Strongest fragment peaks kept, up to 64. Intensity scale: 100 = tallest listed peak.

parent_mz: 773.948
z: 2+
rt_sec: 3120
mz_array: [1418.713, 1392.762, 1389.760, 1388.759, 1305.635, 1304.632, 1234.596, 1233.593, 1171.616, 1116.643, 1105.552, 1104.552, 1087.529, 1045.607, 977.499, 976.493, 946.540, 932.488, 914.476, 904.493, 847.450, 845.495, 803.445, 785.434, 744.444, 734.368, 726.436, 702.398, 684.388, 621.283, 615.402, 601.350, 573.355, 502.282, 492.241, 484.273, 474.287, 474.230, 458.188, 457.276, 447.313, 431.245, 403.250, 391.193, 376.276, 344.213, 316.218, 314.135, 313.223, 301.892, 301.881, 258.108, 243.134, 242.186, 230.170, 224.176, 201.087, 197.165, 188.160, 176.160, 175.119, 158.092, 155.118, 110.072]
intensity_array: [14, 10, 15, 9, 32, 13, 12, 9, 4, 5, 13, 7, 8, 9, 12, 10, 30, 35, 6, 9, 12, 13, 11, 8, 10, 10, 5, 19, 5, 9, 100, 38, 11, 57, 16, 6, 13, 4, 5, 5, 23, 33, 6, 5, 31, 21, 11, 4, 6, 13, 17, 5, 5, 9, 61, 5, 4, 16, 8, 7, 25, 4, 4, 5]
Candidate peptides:
1. (+229.16)-NSAVTTEPAAK(+229.16) [99%]
Modifications: a TMT 6/10/11-plex tag on the N-terminus and a TMT 6/10/11-plex tag on K11 | Monoisotopic mass: 1545.8768 Da | Share of listed intensity explained: 61% | Bond coverage: 9 of 10 | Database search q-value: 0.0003 | Protein match: Microtubule-associated protein (Map4, A0A0G2JFH2) | Position in protein: 637-647 | Organism: Mus musculus | Neutral mass: 1545.881 Da
Fragment assignments:
mz,ion
376.276,y1
447.313,y2
615.402,y4
744.444,y5
845.495,y6
946.540,y7
1045.607,y8
1116.643,y9
344.213,b1
431.245,b2
502.282,b3
601.350,b4
702.398,b5
803.445,b6
932.488,b7
1171.616,b10
726.436,y5-18
484.273,b3-18
684.388,b5-18
785.434,b6-18
914.476,b7-18
316.218,a1
403.250,a2
474.287,a3
573.355,a4
904.493,a7
230.170,cleaved tag

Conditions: The sample analysed here came from Mus musculus. The study examines sex differences in mouse heart proteomes across the genetically diverse Collaborative Cross founder strains, in four core genotypes mice separating hormonal from chromosomal effects, and in embryonic day 9.5 hearts. Adult hearts were quantified with TMT 10-plex sets mixing sexes and strains or genotypes; embryonic hearts were analysed label-free. Sample details: material: heart; mixed conditions: sexes and strains or genotypes in one TMT set; fraction: 3. Protease used: trypsin. Spectra from Q Exactive HF, fragmentation method HCD.